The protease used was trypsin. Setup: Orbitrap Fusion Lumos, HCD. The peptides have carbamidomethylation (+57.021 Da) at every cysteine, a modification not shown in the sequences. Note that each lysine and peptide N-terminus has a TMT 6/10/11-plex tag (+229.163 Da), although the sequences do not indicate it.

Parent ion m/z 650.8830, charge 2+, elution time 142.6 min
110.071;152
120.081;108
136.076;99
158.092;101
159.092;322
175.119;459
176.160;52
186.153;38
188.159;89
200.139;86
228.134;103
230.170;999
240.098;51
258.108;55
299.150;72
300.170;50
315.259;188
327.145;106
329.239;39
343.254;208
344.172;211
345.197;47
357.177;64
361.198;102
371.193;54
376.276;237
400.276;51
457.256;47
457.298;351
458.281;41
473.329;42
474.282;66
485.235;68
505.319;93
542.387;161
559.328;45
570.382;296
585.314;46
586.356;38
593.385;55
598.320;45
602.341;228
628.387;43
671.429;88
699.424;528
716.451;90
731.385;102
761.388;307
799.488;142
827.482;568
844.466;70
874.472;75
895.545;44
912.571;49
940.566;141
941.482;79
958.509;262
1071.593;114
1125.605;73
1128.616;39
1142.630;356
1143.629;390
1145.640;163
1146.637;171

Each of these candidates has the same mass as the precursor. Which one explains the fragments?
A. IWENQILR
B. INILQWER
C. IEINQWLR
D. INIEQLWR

It's D: INIEQLWR. The number of matched b and y ions is 3 for A, 7 for B, 7 for C and 13 for D.

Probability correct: 0.99
Fragment annotation: 158.092 is y1-NH3+, 159.092 is Imm-W, 175.119 is y1+, 200.139 is int NI-CO, 228.134 is int NI, 230.170 is intact tag, 240.098 is int EQ-H2O, 258.108 is int EQ, 300.170 is int LW, 315.259 is a1+, 343.254 is b1+, 344.172 is y2-NH3+, 357.177 is int NIE, 361.198 is y2+, 371.193 is int IEQ, 457.256 is y3-NH3+, 457.298 is b2+, 474.282 is y3+, 485.235 is int NIEQ, 542.387 is a3+, 570.382 is b3+, 585.314 is y4-NH3+, 602.341 is y4+, 671.429 is a4+, 699.424 is b4+, 731.385 is y5+, 799.488 is a5+, 827.482 is b5+, 844.466 is y6+, 912.571 is a6+, 940.566 is b6+, 941.482 is y7-NH3+, 958.509 is y7+